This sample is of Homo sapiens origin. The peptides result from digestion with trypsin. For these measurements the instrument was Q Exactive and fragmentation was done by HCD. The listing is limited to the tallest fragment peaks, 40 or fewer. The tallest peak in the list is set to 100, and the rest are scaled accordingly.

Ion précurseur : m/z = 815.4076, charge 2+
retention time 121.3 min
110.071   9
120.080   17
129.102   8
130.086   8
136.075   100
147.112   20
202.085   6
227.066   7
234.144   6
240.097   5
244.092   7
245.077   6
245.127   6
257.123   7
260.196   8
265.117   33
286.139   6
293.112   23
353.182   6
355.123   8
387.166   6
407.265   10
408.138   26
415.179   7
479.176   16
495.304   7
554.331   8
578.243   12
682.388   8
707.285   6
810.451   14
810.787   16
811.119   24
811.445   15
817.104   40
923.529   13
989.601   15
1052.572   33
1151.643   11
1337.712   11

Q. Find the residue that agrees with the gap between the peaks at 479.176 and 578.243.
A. The spacing comes out at 99.067. That corresponds to valine (V), residue mass 99.068.

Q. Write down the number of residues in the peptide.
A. Length: 13 residues.

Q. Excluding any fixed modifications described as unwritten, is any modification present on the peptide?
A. No modifications to list.

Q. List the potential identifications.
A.
* YEDAVELQQFFIK (0.99)

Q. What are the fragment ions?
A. 136.075 imm Y, 265.117 a2, 1052.572 y8, 408.138 b3, 293.112 b2, 147.112 y1, 120.080 imm F, 479.176 b4, 810.451 y6, 923.529 y7, 578.243 b5, 1151.643 y9, 1337.712 y11, 407.265 y3, 554.331 y4, 129.102 y1-H2O, 260.196 y2, 682.388 y5, 130.086 y1-NH3, 227.066 int ED-H2O, 257.123 int QQ, 415.179 int EDAV, 286.139 int DAV, 707.285 b6, 245.077 int ED

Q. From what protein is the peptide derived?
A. Protein polybromo-1 (PBRM1, Q86U86), residues 862 to 874.